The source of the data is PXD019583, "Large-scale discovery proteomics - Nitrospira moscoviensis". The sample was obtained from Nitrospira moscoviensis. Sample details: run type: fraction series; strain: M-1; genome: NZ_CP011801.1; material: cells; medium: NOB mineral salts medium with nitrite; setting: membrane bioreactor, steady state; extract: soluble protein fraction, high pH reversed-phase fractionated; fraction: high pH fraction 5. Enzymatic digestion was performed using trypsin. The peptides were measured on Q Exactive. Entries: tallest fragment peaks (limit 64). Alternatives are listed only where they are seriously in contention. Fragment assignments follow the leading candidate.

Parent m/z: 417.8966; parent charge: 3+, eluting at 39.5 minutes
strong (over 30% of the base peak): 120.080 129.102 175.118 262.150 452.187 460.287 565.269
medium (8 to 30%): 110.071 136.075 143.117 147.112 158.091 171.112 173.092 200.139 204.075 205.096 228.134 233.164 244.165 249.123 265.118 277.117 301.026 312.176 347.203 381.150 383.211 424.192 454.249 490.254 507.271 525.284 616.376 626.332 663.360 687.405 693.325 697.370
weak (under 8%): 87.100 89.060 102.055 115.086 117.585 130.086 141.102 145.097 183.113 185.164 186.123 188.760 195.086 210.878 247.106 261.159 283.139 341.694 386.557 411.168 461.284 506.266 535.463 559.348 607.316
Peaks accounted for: 175.12 -> y1, 452.19 -> b5, 460.29 -> y4, 565.27 -> b6, 110.07 -> imm(H), 347.20 -> y3, 687.41 -> y7, 616.38 -> y6, 228.13 -> internal AGV, 158.09 -> y1-NH3, 381.15 -> b4, 424.19 -> a5, 693.33 -> b8, 559.35 -> y5, 195.09 -> b2, 283.14 -> b6++
Proposed sequence: HGADAIAGVITAR
Probability: 99%
Modified residues: none
Elemental formula: C53H90N18O17
Mass error: -4.1 ppm
Bond coverage: 9 of 12
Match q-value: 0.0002
Protein's organism: Nitrospira moscoviensis
Another precursor seems to contribute: LFEYATAAAHR, 3+, precursor 417.21. Ions: 261.16 -> b2, 312.18 -> y2, 383.21 -> y3, 454.25 -> y4, 525.28 -> y5, 626.33 -> y6, 697.37 -> y7